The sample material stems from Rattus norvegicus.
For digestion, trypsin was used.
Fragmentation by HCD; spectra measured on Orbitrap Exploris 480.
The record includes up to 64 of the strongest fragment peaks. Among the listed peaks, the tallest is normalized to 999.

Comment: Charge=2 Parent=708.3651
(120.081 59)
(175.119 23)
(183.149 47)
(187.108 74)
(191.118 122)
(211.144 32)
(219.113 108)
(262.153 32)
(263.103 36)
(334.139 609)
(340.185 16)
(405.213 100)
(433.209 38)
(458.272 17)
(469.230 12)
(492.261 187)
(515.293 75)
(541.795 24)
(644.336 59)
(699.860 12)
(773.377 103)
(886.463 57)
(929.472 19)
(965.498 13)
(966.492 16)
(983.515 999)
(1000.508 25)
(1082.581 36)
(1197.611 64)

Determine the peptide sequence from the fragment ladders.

Precursor at m/z 708.3651 and 2+, hence neutral mass 1414.716 Da.

y-ion ladder, read starting at the C-terminus, from H2O plus a proton (19.018):
y1 175.119: +156.101 = R
y2 262.153: +87.034 = S
y4 458.272: +196.119 = a gap consistent with P + V
y5 515.293: +57.021 = G
y6 644.336: +129.043 = E
y7 773.377: +129.041 = E
y8 886.463: +113.086 = L/I
y9 983.515: +97.052 = P
y10 1082.581: +99.066 = V
y11 1197.611: +115.030 = D
How far from the last y ion to MH+? 218.11 = a gap consistent with A + F

b series, N-terminal residue first, counted from a proton (1.007):
b2 219.113: +218.106 = a gap consistent with A + F
b3 334.139: +115.026 = D
b4 433.209: +99.070 = V

What the steps support is <218.106>DVPLEEG<196.119>SR; they leave the rest open. Any L could be I.

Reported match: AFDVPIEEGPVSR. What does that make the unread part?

218.106: AF, 218.106 by calculation
196.119: PV, 196.121 by calculation
The peptide's calculated mass is 1414.709 Da.

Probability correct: 99%
What each peak is:
120.08 imm. F
175.12 y1
183.15 int PI-CO
187.11 int VS
191.12 a2
211.14 int PI
219.11 b2
262.15 y2
263.10 int FD
334.14 b3
340.19 int PIE
405.21 a4
433.21 b4
458.27 y4
469.23 int PIEE
492.26 y9 2+
515.29 y5
541.80 y10 2+
644.34 y6
773.38 y7
886.46 y8
965.50 y9-H2O
966.49 y9-NH3
983.52 y9
1082.58 y10
1197.61 y11